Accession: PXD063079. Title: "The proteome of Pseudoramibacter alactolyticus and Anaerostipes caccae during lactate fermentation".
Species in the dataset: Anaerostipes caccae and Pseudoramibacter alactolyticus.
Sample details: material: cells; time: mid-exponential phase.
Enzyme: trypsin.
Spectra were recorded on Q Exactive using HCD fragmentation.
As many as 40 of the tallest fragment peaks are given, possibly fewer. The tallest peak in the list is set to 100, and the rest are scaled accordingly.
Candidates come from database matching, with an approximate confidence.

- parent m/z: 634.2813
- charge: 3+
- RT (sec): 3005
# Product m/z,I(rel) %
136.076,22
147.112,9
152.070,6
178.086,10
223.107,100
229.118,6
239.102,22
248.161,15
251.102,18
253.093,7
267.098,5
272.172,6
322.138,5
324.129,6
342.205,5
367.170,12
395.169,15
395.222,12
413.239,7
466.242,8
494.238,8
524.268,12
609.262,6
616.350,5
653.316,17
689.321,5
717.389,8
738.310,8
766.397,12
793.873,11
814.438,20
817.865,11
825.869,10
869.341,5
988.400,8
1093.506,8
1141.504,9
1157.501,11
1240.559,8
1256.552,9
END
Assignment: SYAADHVDEM(ox)IEEFTK (0.99)
Modifications: oxidation on M10
Chemical formula: C82H121N19O31S
Error: +1.3 ppm
Explained intensity: 63%
Backbone bonds with an ion: 11 of 15
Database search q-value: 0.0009
Protein match: Putative iron-sulfur cluster-binding protein (HMP0721_2473, E6MKD7)
Location: 61-76
Residues whose order the peaks leave open: S1-Y2, A4-H6, D8-E9
What each peak is:
223.107 → a2
136.076 → immonium Y
251.102 → b2
653.316 → y5
248.161 → y2
395.169 → int. AADH
524.268 → y4
766.397 → y6
395.222 → y3
1157.501 → y9
793.873 → y14-CH4SO^2
825.869 → y14^2
147.112 → y1
1256.552 → y10
988.400 → b9
1093.506 → y9-CH4SO
253.093 → int. DH
324.129 → int. ADH
322.138 → b3